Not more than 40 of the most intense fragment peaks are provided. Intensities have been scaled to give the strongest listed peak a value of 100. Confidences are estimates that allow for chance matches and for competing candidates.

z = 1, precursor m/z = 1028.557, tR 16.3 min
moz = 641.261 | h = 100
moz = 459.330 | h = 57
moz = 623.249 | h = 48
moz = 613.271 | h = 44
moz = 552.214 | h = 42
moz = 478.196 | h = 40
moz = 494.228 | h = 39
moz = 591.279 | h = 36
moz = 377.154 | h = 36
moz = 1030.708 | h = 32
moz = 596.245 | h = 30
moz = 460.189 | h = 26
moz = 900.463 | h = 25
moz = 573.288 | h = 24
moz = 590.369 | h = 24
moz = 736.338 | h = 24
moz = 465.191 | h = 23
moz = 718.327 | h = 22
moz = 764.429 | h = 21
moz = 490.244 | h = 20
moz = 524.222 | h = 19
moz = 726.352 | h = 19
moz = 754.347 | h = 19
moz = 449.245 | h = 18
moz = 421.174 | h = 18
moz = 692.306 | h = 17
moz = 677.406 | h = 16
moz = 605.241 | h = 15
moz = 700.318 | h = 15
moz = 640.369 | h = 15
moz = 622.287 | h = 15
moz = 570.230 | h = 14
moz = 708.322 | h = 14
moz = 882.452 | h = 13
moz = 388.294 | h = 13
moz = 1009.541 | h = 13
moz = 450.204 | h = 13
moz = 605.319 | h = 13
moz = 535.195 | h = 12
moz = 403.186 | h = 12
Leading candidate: YTSSMALKK
Assignment confidence: 99%
Other candidates: none in contention
Chemical formula: C45H77N11O14S; Monoisotopic mass: 1027.5372 Da; Backbone bonds with an ion: 7 of 8; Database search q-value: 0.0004; Precursor neutral mass: 1027.550 Da; Stretches of unproven order: Y1-T2
Fragment matches: SSMA internal 377.15 | y3 388.29 | b4-18 421.17 | y4 459.33 | b5-18 552.21 | b5 570.23 | y5 590.37 | a6 613.27 | b6-18 623.25 | b6 641.26 | y6 677.41 | a7 726.35 | b7-18 736.34 | b7 754.35 | y7 764.43 | b8 882.45

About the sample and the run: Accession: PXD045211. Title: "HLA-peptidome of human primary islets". Species sampled: Homo sapiens. Sample conditions: material: pancreatic islets; clinical group: non-diabetic donor; treatment: none (untreated); extract: HLA class I-bound peptides (W6/32 immunoprecipitation). The peptides were measured without protease digestion. Spectra were acquired on timsTOF SCP.